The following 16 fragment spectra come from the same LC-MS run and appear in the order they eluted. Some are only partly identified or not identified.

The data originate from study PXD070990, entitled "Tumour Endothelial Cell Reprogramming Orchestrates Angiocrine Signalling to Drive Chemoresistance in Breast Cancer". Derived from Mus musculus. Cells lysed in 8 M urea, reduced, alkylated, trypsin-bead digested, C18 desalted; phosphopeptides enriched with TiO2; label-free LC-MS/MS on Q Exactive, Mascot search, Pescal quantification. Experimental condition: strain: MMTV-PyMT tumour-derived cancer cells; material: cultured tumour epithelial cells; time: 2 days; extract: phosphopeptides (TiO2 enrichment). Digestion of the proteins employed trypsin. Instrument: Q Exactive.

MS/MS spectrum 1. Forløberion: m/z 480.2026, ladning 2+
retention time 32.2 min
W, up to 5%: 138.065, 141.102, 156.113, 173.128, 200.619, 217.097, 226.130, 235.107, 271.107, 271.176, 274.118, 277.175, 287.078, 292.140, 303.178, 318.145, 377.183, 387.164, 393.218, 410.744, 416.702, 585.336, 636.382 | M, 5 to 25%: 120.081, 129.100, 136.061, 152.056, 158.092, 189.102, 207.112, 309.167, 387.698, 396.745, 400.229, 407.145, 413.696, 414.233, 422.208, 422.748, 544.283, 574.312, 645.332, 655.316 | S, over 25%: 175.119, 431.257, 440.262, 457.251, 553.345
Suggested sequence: S(ph)FTSGPGAR (fairly high, 90%); else SFT(ph)SGPGAR (very low, 5%)
Localization is not certain.
Cleavages seen: 6 of 8 | Protein: Keratin, type II cytoskeletal 8 (Krt8, P11679) | Precursor neutral mass: 958.391 Da | Stretches of unproven order: S1-F2, G7-A8
Marked peaks, taking the likeliest candidate:
m/z 457.251: y5
m/z 175.119: y1
m/z 544.283: y6
m/z 400.229: y4
m/z 120.081: imm(F)
m/z 645.332: y7
m/z 387.698: y8-H2O²⁺
m/z 158.092: y1-NH3
m/z 200.619: y4²⁺
m/z 318.145: b3-H3PO4
m/z 217.097: b2-H3PO4
m/z 303.178: y3
m/z 287.078: a2

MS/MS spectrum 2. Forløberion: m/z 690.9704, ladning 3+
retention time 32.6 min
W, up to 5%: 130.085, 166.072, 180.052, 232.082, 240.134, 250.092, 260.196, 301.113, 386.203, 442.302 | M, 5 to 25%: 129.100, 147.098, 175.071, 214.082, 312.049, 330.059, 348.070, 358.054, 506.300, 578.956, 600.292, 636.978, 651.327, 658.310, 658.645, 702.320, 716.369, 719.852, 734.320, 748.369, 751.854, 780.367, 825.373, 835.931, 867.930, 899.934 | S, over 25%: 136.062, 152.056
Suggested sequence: SSGS(ph)LGHRPSQEM(ox)DVM(ox)LK (fairly high, 85%)
Cleavages seen: 5 of 17 | Protein: Centrosomal protein of 170 kDa (Cep170, Q6A065) | Precursor neutral mass: 2069.889 Da | Stretches of unproven order: G3-L5, H7-D14, V15-M16, L17-K18
Marked peaks:
m/z 748.369: y13-CH4SO²⁺
m/z 780.367: y13²⁺
m/z 658.645: precursor-H3PO4³⁺ M+1
m/z 734.320: b14-H3PO4²⁺
m/z 751.854: y12²⁺
m/z 658.310: precursor-H3PO4³⁺
m/z 899.934: y16-H3PO4²⁺
m/z 175.071: b2
m/z 214.082: b3-H2O
m/z 506.300: y4
m/z 442.302: y4-CH4SO
m/z 260.196: y2
m/z 301.113: b4-H3PO4
m/z 130.085: y1-NH3

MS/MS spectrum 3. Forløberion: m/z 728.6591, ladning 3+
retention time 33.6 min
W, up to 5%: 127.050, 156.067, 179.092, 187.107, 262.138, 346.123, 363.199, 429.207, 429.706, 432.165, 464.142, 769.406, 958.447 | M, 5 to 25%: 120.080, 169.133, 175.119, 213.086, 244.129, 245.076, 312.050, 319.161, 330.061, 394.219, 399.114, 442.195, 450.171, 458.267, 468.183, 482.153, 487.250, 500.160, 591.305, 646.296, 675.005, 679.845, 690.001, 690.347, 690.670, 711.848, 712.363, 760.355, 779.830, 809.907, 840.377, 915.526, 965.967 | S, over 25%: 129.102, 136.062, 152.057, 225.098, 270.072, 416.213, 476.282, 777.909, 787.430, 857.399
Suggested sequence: HSSSS(ph)PVSGTM(ox)DKPVDLSTR (low, 60%); else HSSS(ph)SPVSGTM(ox)DKPVDLSTR (very low, 15%); else HSS(ph)SSPVSGTM(ox)DKPVDLSTR (very low, 15%)
Localization is not certain.
Protein: E3 SUMO-protein ligase RanBP2 (Ranbp2, Q9ERU9) | Precursor neutral mass: 2182.955 Da
Marked peaks, taking the likeliest candidate:
m/z 787.430: y7
m/z 476.282: y4
m/z 225.098: b2
m/z 777.909: y15-CH4SO²⁺
m/z 809.907: y15²⁺
m/z 468.183: b5-H3PO4
m/z 679.845: y13-CH4SO²⁺
m/z 711.848: y13²⁺
m/z 915.526: y8
m/z 591.305: y5
m/z 458.267: y8²⁺
m/z 175.119: y1
m/z 394.219: y7²⁺
m/z 244.129: VSG internal
m/z 363.199: y3

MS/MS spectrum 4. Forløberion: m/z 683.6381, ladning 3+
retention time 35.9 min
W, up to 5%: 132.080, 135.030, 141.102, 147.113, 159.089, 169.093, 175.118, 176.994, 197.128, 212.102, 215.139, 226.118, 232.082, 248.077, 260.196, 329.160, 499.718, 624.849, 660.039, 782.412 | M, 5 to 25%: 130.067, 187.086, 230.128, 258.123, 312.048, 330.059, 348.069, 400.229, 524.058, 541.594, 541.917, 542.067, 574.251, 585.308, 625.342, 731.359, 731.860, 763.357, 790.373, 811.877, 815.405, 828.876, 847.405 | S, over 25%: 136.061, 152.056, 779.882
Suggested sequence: AWAPPASSM(ox)ADRS(ph)PQPQR (medium, 70%); else AWAPPAS(ph)SM(ox)ADRSPQPQR (very low, 10%); else AWAPPASS(ph)M(ox)ADRSPQPQR (very low, 10%)
Localization is not certain.
Protein: Synaptopodin (Synpo, Q8CC35) | Precursor neutral mass: 2047.892 Da
Marked peaks, taking the likeliest candidate:
m/z 258.123: b2
m/z 625.342: y5
m/z 763.357: y14-H3PO4²⁺
m/z 574.251: y15³⁺
m/z 847.405: y16-H3PO4²⁺
m/z 230.128: a2
m/z 400.229: y3
m/z 329.160: b3
m/z 175.118: y1
m/z 159.089: imm(W)

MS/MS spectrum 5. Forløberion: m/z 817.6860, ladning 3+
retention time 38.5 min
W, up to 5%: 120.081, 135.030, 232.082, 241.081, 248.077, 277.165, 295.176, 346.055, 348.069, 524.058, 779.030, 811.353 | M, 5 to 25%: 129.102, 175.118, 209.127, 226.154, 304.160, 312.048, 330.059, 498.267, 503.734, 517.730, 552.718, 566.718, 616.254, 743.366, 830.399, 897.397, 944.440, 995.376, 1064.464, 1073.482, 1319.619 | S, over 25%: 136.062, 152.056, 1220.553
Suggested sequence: KPS(ph)TEGGEEHVFENSPVQDER (medium, 70%); else KPST(ph)EGGEEHVFENSPVQDER (very low, 25%)
Localization is not certain.
Protein: SAM and SH3 domain-containing protein 1 (Sash1, F8VQK5) | Precursor neutral mass: 2450.036 Da
Marked peaks, taking the likeliest candidate:
m/z 1220.553: y10
m/z 226.154: b2
m/z 566.718: b10²⁺
m/z 304.160: y2
m/z 743.366: y6
m/z 517.730: b10-H3PO4²⁺
m/z 1073.482: y9
m/z 944.440: y8
m/z 995.376: b9
m/z 830.399: y7
m/z 1319.619: y11
m/z 897.397: b9-H3PO4
m/z 209.127: b2-NH3
m/z 1064.464: y19-H3PO4²⁺
m/z 616.254: b11²⁺
m/z 175.118: y1
m/z 295.176: b3-H3PO4
m/z 120.081: imm(F)

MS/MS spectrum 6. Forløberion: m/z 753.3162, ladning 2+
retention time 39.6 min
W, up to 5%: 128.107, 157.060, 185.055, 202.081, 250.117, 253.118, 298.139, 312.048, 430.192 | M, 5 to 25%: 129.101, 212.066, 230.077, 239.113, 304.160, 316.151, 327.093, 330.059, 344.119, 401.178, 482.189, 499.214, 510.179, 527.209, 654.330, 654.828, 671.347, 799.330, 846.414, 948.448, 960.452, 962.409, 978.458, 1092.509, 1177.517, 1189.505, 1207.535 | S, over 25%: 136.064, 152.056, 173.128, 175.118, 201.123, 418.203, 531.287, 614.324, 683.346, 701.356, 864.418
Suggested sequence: SLDNNYST(ph)LNER (medium, 65%); else SLDNNYS(ph)TLNER (very low, 30%)
Localization is not certain.
Protein: Catenin delta-1 (Ctnnd1, P30999) | Precursor neutral mass: 1504.618 Da
Marked peaks, taking the likeliest candidate:
m/z 173.128: a2
m/z 701.356: y6-H3PO4
m/z 614.324: y5-H3PO4
m/z 418.203: y3
m/z 864.418: y7-H3PO4
m/z 531.287: y4
m/z 175.118: y1
m/z 201.123: b2
m/z 230.077: DN internal
m/z 1207.535: y10-H3PO4
m/z 978.458: y8-H3PO4
m/z 304.160: y2
m/z 527.209: b5-NH3
m/z 1092.509: y9-H3PO4
m/z 344.119: DNN internal
m/z 316.151: b3
m/z 799.330: y6
m/z 401.178: y3-NH3
m/z 298.139: b3-H2O
m/z 202.081: DN-CO internal
m/z 430.192: b4

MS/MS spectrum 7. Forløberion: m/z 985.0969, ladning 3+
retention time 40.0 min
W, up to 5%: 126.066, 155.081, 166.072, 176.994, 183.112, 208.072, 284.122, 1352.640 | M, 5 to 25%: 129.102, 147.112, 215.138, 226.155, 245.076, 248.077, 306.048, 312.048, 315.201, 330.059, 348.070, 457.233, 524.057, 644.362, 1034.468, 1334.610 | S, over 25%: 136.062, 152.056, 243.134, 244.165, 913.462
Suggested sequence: IEVDESNVGSSKEEPGESS(ph)PGDETVAPK (medium, 65%); else IEVDESNVGSSKEEPGES(ph)SPGDETVAPK (very low, 20%)
Localization is not certain.
Protein: Zinc fingers and homeoboxes protein 1 (Zhx1, P70121) | Precursor neutral mass: 2952.269 Da
Marked peaks, taking the likeliest candidate:
m/z 243.134: b2
m/z 244.165: y2
m/z 913.462: y9
m/z 215.138: a2
m/z 315.201: y3
m/z 644.362: y6
m/z 129.102: y1-H2O
m/z 457.233: b4
m/z 226.155: y2-H2O
m/z 147.112: y1
m/z 1352.640: y14-H3PO4
m/z 284.122: EPG internal

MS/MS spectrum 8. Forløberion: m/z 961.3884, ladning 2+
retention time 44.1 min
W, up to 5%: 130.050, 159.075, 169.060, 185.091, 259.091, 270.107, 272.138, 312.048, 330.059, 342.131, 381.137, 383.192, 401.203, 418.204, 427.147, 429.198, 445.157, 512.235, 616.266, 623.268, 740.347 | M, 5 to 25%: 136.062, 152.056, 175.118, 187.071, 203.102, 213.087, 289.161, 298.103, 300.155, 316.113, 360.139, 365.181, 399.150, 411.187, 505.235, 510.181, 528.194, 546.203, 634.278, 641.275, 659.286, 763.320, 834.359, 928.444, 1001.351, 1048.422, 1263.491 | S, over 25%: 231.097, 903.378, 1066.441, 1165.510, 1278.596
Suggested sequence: TEEGEIVYS(ph)AEESENR (high, 99%)
Cleavages seen: 12 of 15 | Protein: Heterogeneous nuclear ribonucleoprotein L-like (Hnrnpll, Q921F4) | Precursor neutral mass: 1920.762 Da | Stretches of unproven order: T1-E2, G4-E5, V7-Y8
Marked peaks:
m/z 1066.441: y9-H3PO4
m/z 1165.510: y10-H3PO4
m/z 903.378: y8-H3PO4
m/z 231.097: b2
m/z 1278.596: y11-H3PO4
m/z 505.235: y4
m/z 546.203: b5
m/z 316.113: EEG internal
m/z 528.194: b5-H2O
m/z 203.102: a2
m/z 634.278: y5
m/z 834.359: y7
m/z 763.320: y6
m/z 298.103: EEG-H2O internal
m/z 289.161: y2
m/z 187.071: EG internal
m/z 360.139: b3
m/z 641.275: b6-H2O
m/z 1263.491: y10
m/z 1001.351: y8
m/z 659.286: b6
m/z 399.150: b4-H2O
m/z 175.118: y1
m/z 300.155: GEI internal
m/z 213.087: b2-H2O
m/z 342.131: b3-H2O
m/z 429.198: EGEI internal
m/z 740.347: b7-H2O
m/z 169.060: EG-H2O internal
m/z 259.091: EE internal
m/z 272.138: y2-NH3
m/z 616.266: y5-H2O
m/z 418.204: y3
m/z 445.157: EEGE internal
m/z 159.075: EG-CO internal

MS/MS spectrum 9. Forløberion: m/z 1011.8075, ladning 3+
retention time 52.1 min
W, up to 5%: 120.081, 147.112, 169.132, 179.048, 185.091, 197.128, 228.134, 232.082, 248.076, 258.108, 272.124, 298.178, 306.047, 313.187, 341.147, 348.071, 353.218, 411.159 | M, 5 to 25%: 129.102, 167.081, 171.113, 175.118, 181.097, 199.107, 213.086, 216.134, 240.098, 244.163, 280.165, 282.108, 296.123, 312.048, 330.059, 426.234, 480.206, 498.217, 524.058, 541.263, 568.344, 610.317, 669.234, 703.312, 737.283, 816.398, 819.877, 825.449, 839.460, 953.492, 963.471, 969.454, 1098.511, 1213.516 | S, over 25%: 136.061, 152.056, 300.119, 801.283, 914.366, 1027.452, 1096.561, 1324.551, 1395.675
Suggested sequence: DGVSKPVGVEQPSDPTVQDALLDQM(ox)S(ph)PK (fairly high, 90%)
Cleavages seen: 11 of 27 | Protein: Transforming acidic coiled-coil-containing protein 1 (Tacc1, Q6Y685) | Precursor neutral mass: 3032.401 Da | Stretches of unproven order: D1-V3, S4-V9, E10-Q11, P12-D14, P15-Q18, D19-A20, D23-M25
Marked peaks:
m/z 1096.561: b11
m/z 914.366: y7
m/z 801.283: y6
m/z 300.119: PSD internal
m/z 1324.551: y11-NH3
m/z 1395.675: b14
m/z 1027.452: y8
m/z 216.134: SK internal
m/z 129.102: y1-H2O
m/z 1213.516: y10
m/z 610.317: PVGVEQ internal
m/z 181.097: PT-H2O internal
m/z 819.877: y14²⁺
m/z 244.163: y2
m/z 703.312: y6-H3PO4
m/z 839.460: b9
m/z 280.165: PTV-H2O internal
m/z 282.108: PSD-H2O internal
m/z 669.234: y5-NH3
m/z 816.398: y7-H3PO4
m/z 541.263: PTVQD internal
m/z 737.283: y6-CH4SO
m/z 213.086: DP internal
m/z 199.107: PT internal
m/z 498.217: PSDPT internal
m/z 171.113: PT-CO internal
m/z 426.234: PTVQ internal
m/z 240.098: EQ-H2O internal
m/z 167.081: PS-H2O internal
m/z 272.124: b3
m/z 258.108: EQ internal
m/z 353.218: PVGV internal
m/z 313.187: y3-H3PO4
m/z 411.159: y3
m/z 185.091: PS internal
m/z 298.178: PTV internal
m/z 341.147: b4-H2O
m/z 197.128: PV internal
m/z 169.132: PV-CO internal
m/z 228.134: VQ internal
m/z 147.112: y1

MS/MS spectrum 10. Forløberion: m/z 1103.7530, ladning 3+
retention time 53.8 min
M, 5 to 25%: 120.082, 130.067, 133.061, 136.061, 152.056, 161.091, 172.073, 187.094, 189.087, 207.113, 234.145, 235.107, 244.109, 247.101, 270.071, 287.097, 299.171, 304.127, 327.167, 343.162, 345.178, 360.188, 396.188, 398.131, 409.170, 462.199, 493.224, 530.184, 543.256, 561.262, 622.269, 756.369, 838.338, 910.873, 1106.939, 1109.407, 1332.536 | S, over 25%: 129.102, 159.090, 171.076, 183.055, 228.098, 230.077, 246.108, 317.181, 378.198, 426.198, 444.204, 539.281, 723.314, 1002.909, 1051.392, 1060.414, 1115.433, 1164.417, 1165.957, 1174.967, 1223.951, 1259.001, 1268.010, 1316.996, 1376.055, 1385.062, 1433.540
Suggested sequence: STGVSFWTQDS(ph)DENEQERQS(ph)DTEDGSSK (fairly high, 90%)
Cleavages seen: 10 of 27 | Protein: Protein phosphatase 1 regulatory subunit 12A (Ppp1r12a, Q9DBR7) | Precursor neutral mass: 3308.237 Da | Stretches of unproven order: S1-T2, S5-S20, S27-K28
Marked peaks:
m/z 228.098: b3-H2O
m/z 378.198: y4
m/z 1223.951: y21-H3PO4²⁺
m/z 723.314: y7
m/z 129.102: y1-H2O
m/z 246.108: b3
m/z 317.181: a4
m/z 1316.996: y22-H3PO4²⁺
m/z 171.076: b2-H2O
m/z 159.090: imm(W)
m/z 1109.407: y19-H3PO4²⁺
m/z 493.224: y5
m/z 189.087: b2
m/z 838.338: y8
m/z 910.873: y16-H3PO4²⁺
m/z 345.178: b4
m/z 234.145: y2
m/z 120.082: imm(F)
m/z 327.167: b4-H2O
m/z 561.262: b6-H2O
m/z 360.188: y4-H2O
m/z 161.091: y3²⁺
m/z 622.269: y6

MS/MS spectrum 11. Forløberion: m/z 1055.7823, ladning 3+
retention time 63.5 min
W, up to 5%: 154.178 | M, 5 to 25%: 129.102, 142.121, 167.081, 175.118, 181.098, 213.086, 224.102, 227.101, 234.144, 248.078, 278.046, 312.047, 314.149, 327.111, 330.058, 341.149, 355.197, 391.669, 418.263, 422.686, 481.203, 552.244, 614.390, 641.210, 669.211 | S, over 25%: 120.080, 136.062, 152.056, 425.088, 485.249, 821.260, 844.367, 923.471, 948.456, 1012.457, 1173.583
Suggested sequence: AGS(ph)PGEAPEKPPFC(cam)DFSEGLPAPM(ox)DFYR (low, 45%); else AGSPGEAPEKPPFC(cam)DFS(ph)EGLPAPM(ox)DFYR (very low, 15%)
Localization is not certain.
Precursor neutral mass: 3164.325 Da
Marked peaks, taking the likeliest candidate:
m/z 1012.457: y8
m/z 948.456: y8-CH4SO
m/z 844.367: y6
m/z 485.249: y3
m/z 120.080: imm(F)
m/z 422.686: y6²⁺
m/z 481.203: b6-H3PO4
m/z 355.197: PEK internal
m/z 552.244: b7-H3PO4
m/z 175.118: y1

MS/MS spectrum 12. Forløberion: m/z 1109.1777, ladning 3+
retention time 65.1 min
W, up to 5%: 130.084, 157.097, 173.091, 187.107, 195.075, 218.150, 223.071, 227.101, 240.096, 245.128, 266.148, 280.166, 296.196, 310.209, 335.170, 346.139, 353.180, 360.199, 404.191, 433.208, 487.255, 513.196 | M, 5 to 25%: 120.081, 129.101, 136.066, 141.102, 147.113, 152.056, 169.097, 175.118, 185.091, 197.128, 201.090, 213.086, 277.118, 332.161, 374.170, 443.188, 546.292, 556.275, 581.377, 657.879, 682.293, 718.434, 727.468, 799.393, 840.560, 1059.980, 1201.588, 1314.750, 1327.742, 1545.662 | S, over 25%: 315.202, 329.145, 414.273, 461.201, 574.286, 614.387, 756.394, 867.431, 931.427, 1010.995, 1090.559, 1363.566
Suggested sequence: AEQIEDINNTGTESAS(ph)EEGDDSLLITVVPAK (very low, 35%); else AEQIEDINNTGTES(ph)ASEEGDDSLLITVVPAK (very low, 25%); else AEQIEDINNT(ph)GTESASEEGDDSLLITVVPAK (very low, 10%); else AEQIEDINNTGT(ph)ESASEEGDDSLLITVVPAK (very low, 10%)
Localization is not certain.
Protein: Nexilin (Nexn, Q7TPW1) | Precursor neutral mass: 3324.511 Da
Marked peaks, taking the likeliest candidate:
m/z 315.202: y3
m/z 414.273: y4
m/z 614.387: y6
m/z 329.145: b3
m/z 727.468: y7
m/z 147.113: y1
m/z 374.170: NTGT internal
m/z 799.393: b7
m/z 1327.742: y13
m/z 840.560: y8
m/z 201.090: b2
m/z 129.101: y1-H2O
m/z 218.150: y2
m/z 130.084: y1-NH3
m/z 296.196: VVP internal
m/z 173.091: a2

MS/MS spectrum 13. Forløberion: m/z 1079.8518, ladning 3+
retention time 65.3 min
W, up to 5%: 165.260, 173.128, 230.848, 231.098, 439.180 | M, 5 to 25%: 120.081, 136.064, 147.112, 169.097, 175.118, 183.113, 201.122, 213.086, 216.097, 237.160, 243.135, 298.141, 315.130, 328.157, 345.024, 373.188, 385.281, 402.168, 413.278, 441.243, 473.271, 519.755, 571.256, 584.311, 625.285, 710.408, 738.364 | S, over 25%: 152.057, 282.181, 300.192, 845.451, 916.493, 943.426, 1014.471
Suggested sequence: VTVLPAEPTEIEASQADIETEAPFQS(ph)GSLK (low, 50%); else VTVLPAEPTEIEASQADIETEAPFQSGS(ph)LK (low, 40%)
Localization is not certain.
Protein: Ras association domain-containing protein 8 (Rassf8, Q8CJ96) | Precursor neutral mass: 3236.534 Da
Marked peaks, taking the likeliest candidate:
m/z 282.181: b3-H2O
m/z 845.451: y8-H3PO4
m/z 943.426: y8
m/z 916.493: y9-H3PO4
m/z 1014.471: y9
m/z 300.192: b3
m/z 201.122: b2
m/z 473.271: y5-H3PO4
m/z 298.141: PAE internal
m/z 413.278: b4
m/z 710.408: b7
m/z 373.188: PFQ internal
m/z 216.097: SQ internal
m/z 183.113: b2-H2O
m/z 385.281: a4
m/z 147.112: y1
m/z 213.086: TE-H2O internal
m/z 625.285: PAEPTE internal
m/z 120.081: imm(F)
m/z 169.097: PA internal
m/z 571.256: y5
m/z 315.130: QAD internal
m/z 243.135: EI internal
m/z 231.098: TE internal
m/z 173.128: a2

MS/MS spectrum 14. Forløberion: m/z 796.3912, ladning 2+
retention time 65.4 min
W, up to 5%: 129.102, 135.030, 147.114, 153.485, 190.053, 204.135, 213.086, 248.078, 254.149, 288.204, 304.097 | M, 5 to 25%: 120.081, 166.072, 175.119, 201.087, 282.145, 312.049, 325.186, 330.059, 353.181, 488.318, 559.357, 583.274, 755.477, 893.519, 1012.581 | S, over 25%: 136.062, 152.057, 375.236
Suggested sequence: (pyro)-QGLAETSS(ph)PVAISLR (medium, 75%); else (pyro)-QGLAETS(ph)SPVAISLR (very low, 20%)
Localization is not certain.
Protein: Pericentriolar material 1 protein (Pcm1, Q9R0L6) | Precursor neutral mass: 1590.768 Da
Marked peaks, taking the likeliest candidate:
m/z 375.236: y3
m/z 755.477: y7
m/z 282.145: b3
m/z 353.181: b4
m/z 559.357: y5
m/z 1012.581: y10-H3PO4
m/z 488.318: y4
m/z 175.119: y1
m/z 325.186: a4
m/z 583.274: b6
m/z 288.204: y2
m/z 254.149: a3

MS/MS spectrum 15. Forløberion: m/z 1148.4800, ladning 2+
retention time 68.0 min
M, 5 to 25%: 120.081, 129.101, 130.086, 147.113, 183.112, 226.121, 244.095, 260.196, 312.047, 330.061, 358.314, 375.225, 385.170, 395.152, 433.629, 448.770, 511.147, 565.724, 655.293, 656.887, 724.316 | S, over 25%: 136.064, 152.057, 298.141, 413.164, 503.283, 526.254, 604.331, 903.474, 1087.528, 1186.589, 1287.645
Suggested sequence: S(ph)LDDLESATVS(ph)DGELTGADLK (high, 99%)
Cleavages seen: 7 of 20 | Protein: Regulator of G-protein signaling 12 (Rgs12, Q8CGE9) | Precursor neutral mass: 2294.945 Da | Stretches of unproven order: S1-D4, L5-D12, G13-L15, G17-A18
Marked peaks:
m/z 413.164: b4-H3PO4
m/z 526.254: b5-H3PO4
m/z 1087.528: y11-H3PO4
m/z 1287.645: y13-H3PO4
m/z 1186.589: y12-H3PO4
m/z 298.141: b3-H3PO4
m/z 503.283: y5
m/z 604.331: y6
m/z 903.474: y9
m/z 511.147: b4
m/z 655.293: b6-H3PO4
m/z 129.101: y1-H2O
m/z 260.196: y2
m/z 147.113: y1
m/z 244.095: GAD internal
m/z 375.225: y3
m/z 130.086: y1-NH3
m/z 183.112: b2-H3PO4

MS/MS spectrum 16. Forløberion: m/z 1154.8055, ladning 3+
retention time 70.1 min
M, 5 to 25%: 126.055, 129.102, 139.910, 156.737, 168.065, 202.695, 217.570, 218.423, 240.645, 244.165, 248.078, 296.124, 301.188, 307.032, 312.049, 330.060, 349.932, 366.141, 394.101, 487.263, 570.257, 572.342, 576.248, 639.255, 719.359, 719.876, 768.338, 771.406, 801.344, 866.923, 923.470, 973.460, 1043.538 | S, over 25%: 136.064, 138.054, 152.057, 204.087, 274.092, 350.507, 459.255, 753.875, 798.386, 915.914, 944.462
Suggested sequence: DC(cam)TGC(cam)QQEEVDVLPES(ph)PLS(ph)DVGAEDIGTGPK (fairly high, 85%)
Cleavages seen: 7 of 30 | Protein: Poly(ADP-ribose) glycohydrolase (Parg, O88622) | Precursor neutral mass: 3461.395 Da | Stretches of unproven order: D1-S16, P17-D20, G22-D25, G27-T28, P30-K31
Marked peaks:
m/z 944.462: y10
m/z 915.914: y18-H3PO4²⁺
m/z 798.386: y8-H2O
m/z 459.255: y5
m/z 1043.538: y11
m/z 301.188: y3
m/z 394.101: PES(ph) internal
m/z 572.342: y6
m/z 719.359: y15-H3PO4²⁺
m/z 768.338: y15²⁺
m/z 244.165: y2
m/z 129.102: y1-H2O